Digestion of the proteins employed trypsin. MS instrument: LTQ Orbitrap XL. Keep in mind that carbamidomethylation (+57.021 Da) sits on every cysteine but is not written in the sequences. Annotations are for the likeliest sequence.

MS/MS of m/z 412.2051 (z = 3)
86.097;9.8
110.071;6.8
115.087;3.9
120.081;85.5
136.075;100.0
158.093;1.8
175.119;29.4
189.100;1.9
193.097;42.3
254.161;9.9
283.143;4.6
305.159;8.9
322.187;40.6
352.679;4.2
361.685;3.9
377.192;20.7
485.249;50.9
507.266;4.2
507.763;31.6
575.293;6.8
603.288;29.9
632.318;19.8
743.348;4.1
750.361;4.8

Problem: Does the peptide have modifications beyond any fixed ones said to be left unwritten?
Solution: Yes, this peptide has deamidation on Q5.

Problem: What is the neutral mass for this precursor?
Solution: (m/z − 1.00728) × 3 = 1233.593 Da.

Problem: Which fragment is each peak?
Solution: 175.119 = y1; 322.187 = y2; 485.249 = y3; 632.318 = y4; 507.763 = y7^2; 377.192 = b3; 189.100 = b3^2; 603.288 = b5; 750.361 = b6; 158.093 = y1-17; 305.159 = y2-17; 193.097 = a2; 575.293 = a5; 254.161 = RP internal; 120.081 = immonium F; 136.075 = immonium Y

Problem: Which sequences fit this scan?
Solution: {"GYRPQ(deam)FYFR": "95%"}

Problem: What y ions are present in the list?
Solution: y1, y2, y3, y4 and y7.